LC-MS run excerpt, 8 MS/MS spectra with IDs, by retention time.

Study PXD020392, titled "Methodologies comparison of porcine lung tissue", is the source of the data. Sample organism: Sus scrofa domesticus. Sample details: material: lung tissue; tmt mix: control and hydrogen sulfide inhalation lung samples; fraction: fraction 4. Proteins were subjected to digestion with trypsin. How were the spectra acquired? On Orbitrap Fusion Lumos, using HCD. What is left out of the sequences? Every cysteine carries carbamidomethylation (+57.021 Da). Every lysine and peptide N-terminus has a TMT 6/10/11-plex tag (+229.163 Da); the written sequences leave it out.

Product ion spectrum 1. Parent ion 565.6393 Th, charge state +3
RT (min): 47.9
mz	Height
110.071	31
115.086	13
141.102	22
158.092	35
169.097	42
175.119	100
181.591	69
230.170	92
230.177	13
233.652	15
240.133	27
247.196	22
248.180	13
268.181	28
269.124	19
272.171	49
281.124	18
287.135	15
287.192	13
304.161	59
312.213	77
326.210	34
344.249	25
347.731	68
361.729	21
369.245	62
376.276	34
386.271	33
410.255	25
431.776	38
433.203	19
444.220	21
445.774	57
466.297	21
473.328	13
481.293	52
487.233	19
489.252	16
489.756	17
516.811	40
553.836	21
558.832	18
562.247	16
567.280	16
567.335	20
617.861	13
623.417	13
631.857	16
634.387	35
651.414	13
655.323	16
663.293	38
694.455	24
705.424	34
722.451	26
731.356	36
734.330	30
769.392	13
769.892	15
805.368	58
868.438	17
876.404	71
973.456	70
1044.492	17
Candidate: RPPAAPAAATEEER
Conf.: 99%
Formula: C69[13C]4H120N21[15N]O24; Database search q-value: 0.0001
Explained peaks: 141.102 = PA-CO internal, 158.092 = y1-NH3, 169.097 = PA internal, 175.119 = y1, 230.170 = tag ion, 233.652 = b2-NH3 2+, 240.133 = PAA internal, 287.135 = y2-NH3, 304.161 = y2, 326.210 = b4 2+, 361.729 = b5 2+, 386.271 = b1, 410.255 = b6 2+, 433.203 = y3, 445.774 = b7 2+, 466.297 = b2-NH3, 481.293 = b8 2+, 487.233 = y9 2+, 516.811 = b9 2+, 562.247 = y4, 567.335 = b10 2+, 623.417 = a4, 631.857 = b11 2+, 634.387 = b4-NH3, 651.414 = b4, 655.323 = y13 2+, 663.293 = y5, 694.455 = a5, 705.424 = b5-NH3, 722.451 = b5, 734.330 = y6, 805.368 = y7, 876.404 = y8, 973.456 = y9, 1044.492 = y10

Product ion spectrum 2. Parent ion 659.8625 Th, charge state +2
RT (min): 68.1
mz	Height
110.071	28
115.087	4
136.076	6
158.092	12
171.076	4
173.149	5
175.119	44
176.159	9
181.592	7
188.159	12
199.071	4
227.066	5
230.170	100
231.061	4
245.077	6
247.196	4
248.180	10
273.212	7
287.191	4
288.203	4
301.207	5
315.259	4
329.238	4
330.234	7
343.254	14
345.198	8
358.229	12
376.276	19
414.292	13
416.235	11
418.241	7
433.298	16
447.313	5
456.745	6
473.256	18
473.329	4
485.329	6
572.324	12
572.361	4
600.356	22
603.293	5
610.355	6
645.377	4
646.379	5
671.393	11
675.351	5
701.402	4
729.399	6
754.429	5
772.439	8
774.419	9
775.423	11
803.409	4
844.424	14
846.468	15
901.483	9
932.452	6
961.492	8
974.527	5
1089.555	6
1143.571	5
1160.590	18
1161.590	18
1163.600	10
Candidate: QDVVTEATAR
Conf.: 99%
Formula: C52[13C]4H96N15[15N]O20; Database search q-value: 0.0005
Explained peaks: 158.092 = y1-NH3, 175.119 = y1, 230.170 = tag ion, 330.234 = a1, 358.229 = b1, 418.241 = y4, 473.256 = b2, 572.324 = b3, 671.393 = b4, 754.429 = b5-H2O, 772.439 = b5, 846.468 = y8, 901.483 = b6, 961.492 = y9

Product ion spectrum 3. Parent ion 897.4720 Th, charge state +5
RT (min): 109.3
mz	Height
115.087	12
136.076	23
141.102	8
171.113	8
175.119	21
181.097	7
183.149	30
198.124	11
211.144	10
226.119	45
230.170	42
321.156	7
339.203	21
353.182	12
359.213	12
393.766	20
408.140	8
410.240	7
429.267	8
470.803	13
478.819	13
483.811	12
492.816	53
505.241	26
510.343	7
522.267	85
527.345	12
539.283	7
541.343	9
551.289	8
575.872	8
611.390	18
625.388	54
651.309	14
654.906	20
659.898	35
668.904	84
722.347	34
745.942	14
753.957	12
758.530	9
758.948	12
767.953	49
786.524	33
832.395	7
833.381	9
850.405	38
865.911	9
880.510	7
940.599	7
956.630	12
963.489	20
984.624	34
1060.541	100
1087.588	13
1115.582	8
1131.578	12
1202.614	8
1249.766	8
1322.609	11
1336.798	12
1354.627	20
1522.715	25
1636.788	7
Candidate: AQKPTPPASPTPQPAPERPPSSPVYEDAAPLQAEPSYR
Conf.: 90%
Formula: C195[13C]8H314N50[15N]2O62; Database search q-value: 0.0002
Explained peaks: 136.076 = immonium Y, 175.119 = y1, 183.149 = PL-CO internal, 198.124 = PQ-CO internal, 211.144 = PL internal, 226.119 = PQ internal, 230.170 = tag ion, 321.156 = y2-NH3, 339.203 = PLQ internal, 353.182 = PPAS internal, 393.766 = b3 2+, 408.140 = YED internal, 410.240 = APLQ internal, 429.267 = b2, 483.811 = b5-H2O 2+, 492.816 = b5 2+, 505.241 = y4-NH3, 522.267 = y4, 539.283 = PLQAE internal, 541.343 = b6 2+, 625.388 = b8 2+, 651.309 = y5, 659.898 = b9-H2O 2+, 668.904 = b9 2+, 722.347 = y6, 758.530 = a3, 758.948 = b11-H2O 2+, 767.953 = b11 2+, 786.524 = b3, 832.395 = y7-H2O, 833.381 = y7-NH3, 850.405 = y7, 880.510 = b13 2+, 956.630 = a5, 963.489 = y8, 984.624 = b5, 1060.541 = y9, 1131.578 = y10, 1202.614 = y11, 1249.766 = b8, 1336.798 = b9

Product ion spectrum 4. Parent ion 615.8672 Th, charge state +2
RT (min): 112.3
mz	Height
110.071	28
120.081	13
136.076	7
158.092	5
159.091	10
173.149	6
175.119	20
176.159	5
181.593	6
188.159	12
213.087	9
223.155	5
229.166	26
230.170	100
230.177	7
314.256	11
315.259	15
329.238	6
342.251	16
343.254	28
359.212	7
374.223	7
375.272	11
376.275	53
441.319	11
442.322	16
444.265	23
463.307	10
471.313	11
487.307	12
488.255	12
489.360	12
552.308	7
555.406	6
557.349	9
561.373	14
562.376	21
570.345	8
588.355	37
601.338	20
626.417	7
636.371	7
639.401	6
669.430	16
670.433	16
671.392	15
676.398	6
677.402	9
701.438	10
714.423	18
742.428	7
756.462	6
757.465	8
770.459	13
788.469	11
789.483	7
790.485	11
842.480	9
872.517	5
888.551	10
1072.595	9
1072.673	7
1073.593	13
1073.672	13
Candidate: EELLQTLR
Conf.: 90%
Formula: C51[13C]4H96N13[15N]O17; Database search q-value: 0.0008
Explained peaks: 158.092 = y1-NH3, 175.119 = y1, 230.170 = tag ion, 359.212 = b1, 488.255 = b2, 601.338 = b3, 714.423 = b4, 842.480 = b5, 872.517 = y7
Apparently also in the isolation window: LVLDSVK, 2+, precursor 616.41. Ions: 376.275 = y1, 442.322 = b2, 555.406 = b3, 562.376 = y3, 670.433 = b4, 677.402 = y4, 757.465 = b5, 790.485 = y5

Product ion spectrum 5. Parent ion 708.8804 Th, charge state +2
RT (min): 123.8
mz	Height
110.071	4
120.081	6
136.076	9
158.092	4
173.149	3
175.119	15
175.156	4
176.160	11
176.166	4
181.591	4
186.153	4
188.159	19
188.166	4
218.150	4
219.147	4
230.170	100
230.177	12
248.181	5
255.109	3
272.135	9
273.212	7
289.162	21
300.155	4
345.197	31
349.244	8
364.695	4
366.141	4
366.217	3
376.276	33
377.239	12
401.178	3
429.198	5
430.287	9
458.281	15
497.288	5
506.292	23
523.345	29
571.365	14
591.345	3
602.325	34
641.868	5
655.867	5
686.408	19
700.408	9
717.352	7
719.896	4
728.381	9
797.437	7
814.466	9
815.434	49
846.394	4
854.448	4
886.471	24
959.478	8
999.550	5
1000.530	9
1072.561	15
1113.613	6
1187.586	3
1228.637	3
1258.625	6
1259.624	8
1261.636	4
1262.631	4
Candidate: DILEDAIENR
Conf.: 99%
Formula: C57[13C]4H102N15[15N]O22; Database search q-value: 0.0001
Explained peaks: 158.092 = y1-NH3, 175.119 = y1, 230.170 = tag ion, 272.135 = y2-NH3, 289.162 = y2, 300.155 = DAI internal, 345.197 = b1, 401.178 = y3-NH3, 429.198 = LEDA internal, 430.287 = a2, 458.281 = b2, 571.365 = b3, 602.325 = y5, 700.408 = b4, 717.352 = y6, 815.434 = b5, 846.394 = y7, 886.471 = b6, 959.478 = y8, 999.550 = b7, 1072.561 = y9

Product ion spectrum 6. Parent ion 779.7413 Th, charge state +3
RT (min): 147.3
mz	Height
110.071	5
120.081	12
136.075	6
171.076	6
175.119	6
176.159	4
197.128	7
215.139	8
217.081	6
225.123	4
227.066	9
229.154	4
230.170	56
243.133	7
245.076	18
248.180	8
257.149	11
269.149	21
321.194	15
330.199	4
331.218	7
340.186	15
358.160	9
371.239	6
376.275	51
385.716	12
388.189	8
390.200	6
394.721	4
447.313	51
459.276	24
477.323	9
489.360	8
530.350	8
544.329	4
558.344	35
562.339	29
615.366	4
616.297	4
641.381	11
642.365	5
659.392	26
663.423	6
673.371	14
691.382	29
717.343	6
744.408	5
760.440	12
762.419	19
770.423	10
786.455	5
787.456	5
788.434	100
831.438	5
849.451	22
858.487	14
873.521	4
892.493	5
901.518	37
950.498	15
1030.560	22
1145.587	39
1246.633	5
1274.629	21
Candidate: TQVTELEDELTSAEDAK
Conf.: 99%
Formula: C93[13C]8H167N21[15N]2O39; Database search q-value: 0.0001
Explained peaks: 197.128 = LT-H2O internal, 215.139 = LT internal, 217.081 = ED-CO internal, 225.123 = EL-H2O internal, 227.066 = ED-H2O internal, 230.170 = tag ion, 243.133 = EL internal, 245.076 = ED internal, 331.218 = b1, 358.160 = LED internal, 376.275 = y1, 447.313 = y2, 459.276 = b2, 530.350 = a3, 544.329 = y3-H2O, 558.344 = b3, 562.339 = y3, 641.381 = b4-H2O, 642.365 = b4-NH3, 659.392 = b4, 673.371 = y4-H2O, 691.382 = y4, 744.408 = y5-H2O, 760.440 = a5, 762.419 = y5, 770.423 = b5-H2O, 788.434 = b5, 831.438 = y6-H2O, 849.451 = y6, 873.521 = a6, 901.518 = b6, 950.498 = y7, 1030.560 = b7, 1145.587 = b8, 1246.633 = a9, 1274.629 = b9

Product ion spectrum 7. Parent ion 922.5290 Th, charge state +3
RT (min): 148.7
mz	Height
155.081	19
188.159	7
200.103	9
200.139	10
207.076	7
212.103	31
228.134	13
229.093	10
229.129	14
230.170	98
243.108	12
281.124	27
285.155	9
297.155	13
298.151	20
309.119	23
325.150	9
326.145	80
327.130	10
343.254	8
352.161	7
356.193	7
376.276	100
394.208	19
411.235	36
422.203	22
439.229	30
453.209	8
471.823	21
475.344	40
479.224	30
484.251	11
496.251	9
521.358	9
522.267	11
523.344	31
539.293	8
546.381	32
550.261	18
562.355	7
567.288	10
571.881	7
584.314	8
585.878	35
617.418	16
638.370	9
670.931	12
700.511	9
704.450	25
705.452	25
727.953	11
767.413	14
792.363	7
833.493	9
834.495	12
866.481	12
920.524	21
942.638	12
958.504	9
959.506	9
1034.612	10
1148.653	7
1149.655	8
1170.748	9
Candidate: LKLEVELGNM(+15.99)QGLVEDFK
Conf.: 99%
Formula: C116[13C]12H212N25[15N]3O36S; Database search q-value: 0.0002
Explained peaks: 230.170 = tag ion, 285.155 = LGN internal, 343.254 = b1, 376.276 = y1, 471.823 = b4 2+, 521.358 = b5 2+, 523.344 = y2, 585.878 = b6 2+, 638.370 = y3, 670.931 = b8 2+, 700.511 = b2, 727.953 = b9 2+, 767.413 = y4, 866.481 = y5, 942.638 = b4, 1170.748 = b6

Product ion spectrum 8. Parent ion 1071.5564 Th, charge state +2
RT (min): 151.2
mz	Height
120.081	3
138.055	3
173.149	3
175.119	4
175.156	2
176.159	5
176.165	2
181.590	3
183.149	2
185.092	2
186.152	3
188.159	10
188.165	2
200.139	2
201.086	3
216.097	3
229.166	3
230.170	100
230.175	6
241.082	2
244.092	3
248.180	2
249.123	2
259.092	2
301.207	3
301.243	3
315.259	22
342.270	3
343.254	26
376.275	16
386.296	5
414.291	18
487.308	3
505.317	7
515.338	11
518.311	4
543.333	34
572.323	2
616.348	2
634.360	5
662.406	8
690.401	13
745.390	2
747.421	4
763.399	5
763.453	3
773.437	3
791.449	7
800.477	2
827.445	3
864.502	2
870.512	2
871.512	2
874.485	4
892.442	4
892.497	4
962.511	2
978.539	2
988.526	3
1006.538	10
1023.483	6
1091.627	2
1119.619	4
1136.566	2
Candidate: IAEFTTNLMEEEEK
Conf.: 99%
Formula: C88[13C]8H154N18[15N]2O32S; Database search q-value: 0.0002
Explained peaks: 120.081 = immonium F, 201.086 = AE internal, 216.097 = TN internal, 230.170 = tag ion, 241.082 = EE-H2O internal, 249.123 = FT internal, 259.092 = EE internal, 315.259 = a1, 343.254 = b1, 376.275 = y1, 386.296 = a2, 414.291 = b2, 487.308 = y2-H2O, 505.317 = y2, 515.338 = a3, 543.333 = b3, 616.348 = y3-H2O, 634.360 = y3, 662.406 = a4, 690.401 = b4, 745.390 = y4-H2O, 763.399 = y4, 763.453 = a5, 773.437 = b5-H2O, 791.449 = b5, 864.502 = a6, 874.485 = b6-H2O, 892.442 = y5, 892.497 = b6, 978.539 = a7, 988.526 = b7-H2O, 1006.538 = b7, 1023.483 = y6, 1091.627 = a8, 1119.619 = b8, 1136.566 = y7